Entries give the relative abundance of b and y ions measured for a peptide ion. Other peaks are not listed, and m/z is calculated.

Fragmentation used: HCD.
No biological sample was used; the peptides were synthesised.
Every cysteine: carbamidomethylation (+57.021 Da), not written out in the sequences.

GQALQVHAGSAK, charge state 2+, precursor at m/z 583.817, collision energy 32
147.113;14.0 <y1>
186.087;96.0 <b2>
218.150;7.0 <y2>
257.124;100.0 <b3>
305.182;5.0 <y3>
362.203;19.0 <y4>
370.208;14.0 <b4>
399.217;5.0 <y8^2>
433.241;34.0 <y5>
455.759;20.0 <y9^2>
491.277;33.0 <y10^2>
498.267;4.0 <b5>
555.307;1.0 <y11^2>
570.299;63.0 <y6>
597.336;5.0 <b6>
669.368;62.0 <y7>
734.394;8.0 <b7>
797.426;71.0 <y8>
805.432;5.0 <b8>
862.453;2.0 <b9>
910.510;51.0 <y9>
949.485;4.0 <b10>
981.548;69.0 <y10>
1020.522;3.0 <b11>

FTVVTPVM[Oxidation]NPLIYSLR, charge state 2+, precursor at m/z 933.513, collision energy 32
175.119;9.3 <y1>
249.123;29.1 <b2>
288.203;3.5 <y2>
348.192;18.6 <b3>
375.235;8.1 <y3>
447.260;10.5 <b4>
538.298;20.9 <y4>
548.308;8.1 <b5>
651.382;9.3 <y5>
659.863;30.2 <y11^2>
710.387;14.0 <y12^2>
764.466;2.3 <y6>
861.519;43.0 <y7>
975.562;25.6 <y8>
1122.598;14.0 <y9>
1221.666;7.0 <y10>
1318.719;100.0 <y11>
1419.766;36.0 <y12>
1518.835;7.0 <y13>

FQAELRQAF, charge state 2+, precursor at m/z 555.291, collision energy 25
166.086;6.0 <y1>
237.123;3.0 <y2>
276.134;48.0 <b2>
347.171;9.0 <b3>
365.182;1.0 <y3>
437.233;5.0 <b7^2>
472.751;19.0 <b8^2>
476.214;3.0 <b4>
481.756;6.0 <y8^2>
521.283;8.0 <y4>
634.367;13.0 <y5>
745.399;4.0 <b6>
763.410;18.0 <y6>
834.447;100.0 <y7>
873.458;4.0 <b7>
944.495;5.0 <b8>
962.505;4.0 <y8>

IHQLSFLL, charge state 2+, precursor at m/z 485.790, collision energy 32
132.102;100.0 <y1>
245.186;40.0 <y2>
251.150;41.0 <b2>
379.209;59.0 <b3>
492.293;28.0 <b4>
579.325;28.0 <b5>
726.393;90.0 <b6>
839.477;18.0 <b7>

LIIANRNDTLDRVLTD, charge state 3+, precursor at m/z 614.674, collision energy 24
134.045;2.0 <y1>
227.175;22.0 <b2>
235.092;4.0 <y2>
340.259;2.0 <b3>
603.346;1.0 <y5>
716.363;6.0 <y12^2>
718.373;2.0 <y6>
747.923;2.0 <b13^2>
751.882;23.0 <y13^2>
804.465;7.0 <b14^2>
808.424;100.0 <y14^2>
831.457;2.0 <y7>
854.989;3.0 <b15^2>
864.966;6.0 <y15^2>

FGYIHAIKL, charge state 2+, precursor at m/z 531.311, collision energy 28
132.102;53.0 <y1>
205.097;30.0 <b2>
260.197;66.0 <y2>
291.192;10.0 <y5^2>
347.734;12.0 <y6^2>
368.160;51.0 <b3>
373.281;12.0 <y3>
429.266;27.0 <y7^2>
444.318;25.0 <y4>
457.777;45.0 <y8^2>
465.763;35.0 <b8^2>
581.377;57.0 <y5>
618.303;24.0 <b5>
689.341;60.0 <b6>
694.461;32.0 <y6>
802.425;100.0 <b7>
857.524;25.0 <y7>
914.546;45.0 <y8>

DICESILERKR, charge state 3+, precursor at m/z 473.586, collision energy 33
175.119;8.0 <y1>
229.118;4.0 <b2>
351.224;2.0 <y5^2>
407.767;2.0 <y6^2>
451.283;16.0 <y7^2>
459.315;1.0 <y3>
515.804;18.0 <y8^2>
595.819;100.0 <y9^2>

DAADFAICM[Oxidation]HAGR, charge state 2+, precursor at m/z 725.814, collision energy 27
175.119;6.0 <y1>
187.071;47.0 <b2>
232.140;30.0 <y2>
258.108;27.0 <b3>
303.178;27.0 <y3>
373.135;56.0 <b4>
374.155;4.0 <y6^2>
430.697;10.0 <y7^2>
440.236;22.0 <y4>
466.215;18.0 <y8^2>
520.204;27.0 <b5>
539.750;63.0 <y9^2>
587.272;19.0 <y5>
591.241;54.0 <b6>
597.263;41.0 <y10^2>
632.782;48.0 <y11^2>
668.300;26.0 <y12^2>
704.325;15.0 <b7>
747.302;100.0 <y6>
860.387;73.0 <y7>
864.356;3.0 <b8>
931.424;84.0 <y8>
1078.492;35.0 <y9>
1148.450;8.0 <b10>
1193.519;25.0 <y10>
1219.487;13.0 <b11>
1264.556;6.0 <y11>

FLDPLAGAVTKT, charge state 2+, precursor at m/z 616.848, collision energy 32
248.160;6.0 <y2>
261.160;31.0 <b2>
349.208;8.0 <y3>
376.187;31.0 <b3>
429.258;25.0 <y9^2>
448.277;4.0 <y4>
473.239;2.0 <b4>
486.772;3.0 <y10^2>
519.314;4.0 <y5>
576.335;22.0 <y6>
647.372;28.0 <y7>
657.361;4.0 <b6>
714.382;2.0 <b7>
760.456;10.0 <y8>
785.419;3.0 <b8>
857.509;100.0 <y9>
884.488;2.0 <b9>
972.536;74.0 <y10>
1085.620;8.0 <y11>